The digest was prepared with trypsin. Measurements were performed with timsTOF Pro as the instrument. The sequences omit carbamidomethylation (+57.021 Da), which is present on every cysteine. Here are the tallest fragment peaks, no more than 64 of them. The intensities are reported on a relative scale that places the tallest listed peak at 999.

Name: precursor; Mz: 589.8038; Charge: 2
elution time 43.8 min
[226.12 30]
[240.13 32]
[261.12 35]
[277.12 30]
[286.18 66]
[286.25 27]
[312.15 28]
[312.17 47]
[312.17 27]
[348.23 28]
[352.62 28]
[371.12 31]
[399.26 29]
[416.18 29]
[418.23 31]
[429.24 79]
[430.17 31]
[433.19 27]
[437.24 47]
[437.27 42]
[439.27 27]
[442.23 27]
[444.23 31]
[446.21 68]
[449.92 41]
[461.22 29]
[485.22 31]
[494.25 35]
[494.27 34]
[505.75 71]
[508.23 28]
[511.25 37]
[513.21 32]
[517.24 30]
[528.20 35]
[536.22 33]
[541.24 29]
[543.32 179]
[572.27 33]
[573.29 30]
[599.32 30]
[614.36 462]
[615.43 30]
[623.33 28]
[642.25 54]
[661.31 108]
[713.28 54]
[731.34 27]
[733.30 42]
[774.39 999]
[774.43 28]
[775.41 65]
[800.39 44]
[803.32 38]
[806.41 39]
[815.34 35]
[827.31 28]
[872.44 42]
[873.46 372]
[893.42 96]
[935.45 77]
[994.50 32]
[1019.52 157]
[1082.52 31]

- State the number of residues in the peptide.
  The peptide has 11 residues.

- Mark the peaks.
  286.18: y3, 543.32: y5, 614.36: y6, 774.39: y7, 873.46: y8, 437.24: y8^2, 893.42: b8

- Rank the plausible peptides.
  1. SAFVCATRPGL - 98%